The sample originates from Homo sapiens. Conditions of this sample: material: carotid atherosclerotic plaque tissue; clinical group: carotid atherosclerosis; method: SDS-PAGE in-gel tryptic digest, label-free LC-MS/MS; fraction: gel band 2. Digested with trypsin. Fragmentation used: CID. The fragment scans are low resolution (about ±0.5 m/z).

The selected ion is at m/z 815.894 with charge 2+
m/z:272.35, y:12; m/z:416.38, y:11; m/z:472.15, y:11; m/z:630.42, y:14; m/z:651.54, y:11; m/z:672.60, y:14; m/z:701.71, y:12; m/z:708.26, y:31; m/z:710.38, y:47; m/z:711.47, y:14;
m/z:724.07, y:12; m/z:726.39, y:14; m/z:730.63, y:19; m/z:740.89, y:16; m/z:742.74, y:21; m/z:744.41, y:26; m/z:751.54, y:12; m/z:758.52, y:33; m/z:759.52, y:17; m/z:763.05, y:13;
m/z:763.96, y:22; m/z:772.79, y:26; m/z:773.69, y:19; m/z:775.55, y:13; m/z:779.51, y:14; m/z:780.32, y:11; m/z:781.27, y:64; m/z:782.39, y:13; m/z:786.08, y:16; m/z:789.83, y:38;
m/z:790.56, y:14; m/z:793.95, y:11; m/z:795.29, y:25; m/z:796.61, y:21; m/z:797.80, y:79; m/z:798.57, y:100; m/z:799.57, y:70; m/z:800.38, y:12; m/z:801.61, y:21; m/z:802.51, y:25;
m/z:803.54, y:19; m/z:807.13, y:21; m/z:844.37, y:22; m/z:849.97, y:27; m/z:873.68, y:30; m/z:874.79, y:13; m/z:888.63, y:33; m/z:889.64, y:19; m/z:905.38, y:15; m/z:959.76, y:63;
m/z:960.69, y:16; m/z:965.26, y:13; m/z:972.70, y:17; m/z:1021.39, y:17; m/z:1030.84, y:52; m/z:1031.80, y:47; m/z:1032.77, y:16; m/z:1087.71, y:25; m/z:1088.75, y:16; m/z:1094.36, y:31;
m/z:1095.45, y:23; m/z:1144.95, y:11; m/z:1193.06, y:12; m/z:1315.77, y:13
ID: TDLDVDVDQPKEEK (medium)
Marked peaks:
y5: 630.42
y11^2: 651.54
y12^2: 708.26
y6 or b7: 758.52
precursor-18^2: 807.13
y7: 873.68
y7 M+1: 874.79
y8: 972.70
y9: 1087.71
y9 M+1: 1088.75